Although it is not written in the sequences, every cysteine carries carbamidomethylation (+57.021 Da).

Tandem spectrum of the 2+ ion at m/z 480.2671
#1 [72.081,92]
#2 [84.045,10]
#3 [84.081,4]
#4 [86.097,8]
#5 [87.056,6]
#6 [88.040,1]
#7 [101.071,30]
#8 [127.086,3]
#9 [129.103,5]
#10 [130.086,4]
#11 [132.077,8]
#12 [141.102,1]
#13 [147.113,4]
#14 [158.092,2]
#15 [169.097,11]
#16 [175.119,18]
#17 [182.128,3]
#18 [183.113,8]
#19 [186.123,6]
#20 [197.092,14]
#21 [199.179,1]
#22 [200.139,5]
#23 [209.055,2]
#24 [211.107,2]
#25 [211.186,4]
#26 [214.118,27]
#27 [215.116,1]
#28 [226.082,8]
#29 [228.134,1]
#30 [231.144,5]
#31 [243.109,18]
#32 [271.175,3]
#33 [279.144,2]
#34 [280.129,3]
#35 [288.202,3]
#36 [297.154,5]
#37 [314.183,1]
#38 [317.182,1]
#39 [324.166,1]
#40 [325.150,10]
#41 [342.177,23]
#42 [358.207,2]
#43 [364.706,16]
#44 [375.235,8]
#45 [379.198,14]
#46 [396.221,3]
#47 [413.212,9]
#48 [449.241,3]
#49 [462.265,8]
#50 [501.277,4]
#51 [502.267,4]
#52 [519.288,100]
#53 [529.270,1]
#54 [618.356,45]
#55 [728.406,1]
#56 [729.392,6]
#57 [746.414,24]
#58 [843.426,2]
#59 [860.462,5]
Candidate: VNQVGSSLR
Match confidence: secure, 99%
Not ruled out: none close
Mods: none
Calculated monoisotopic mass: 958.5196 Da
Mass error: +0.1 ppm
Share of listed intensity explained: 81%
Cleavages seen: 8 of 8
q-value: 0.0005
Residues the ladder does not order: none
Interpreted peaks: Imm-V (72.081); Imm-Q-NH3 (84.045); Imm-L/I (86.097); Imm-N (87.056); Imm-Q (101.071); y1-NH3 (158.092); y1 (175.119); a2 (186.123); b2-NH3 (197.092); int. QV-CO (200.139); b2 (214.118); int. NQ-CO (215.116); int. QV (228.134); int. NQ (243.109); y2-NH3 (271.175); y2 (288.202); a3 (314.183); b3-H2O (324.166); b3-NH3 (325.150); b3 (342.177); y3-NH3 (358.207); y7-H2O++ (364.706); y3 (375.235); y4 (462.265); y5-H2O (501.277); y5 (519.288); y6 (618.356); y7-H2O (728.406); y7-NH3 (729.392); y7 (746.414); y8-NH3 (843.426); y8 (860.462)

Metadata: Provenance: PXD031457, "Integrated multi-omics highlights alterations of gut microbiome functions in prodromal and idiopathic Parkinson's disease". Recorded for this sample: organism: human gut metagenome; material: feces; clinical group: idiopathic REM sleep behaviour disorder. Cleavage enzyme: trypsin. Instrument used: Q Exactive HF.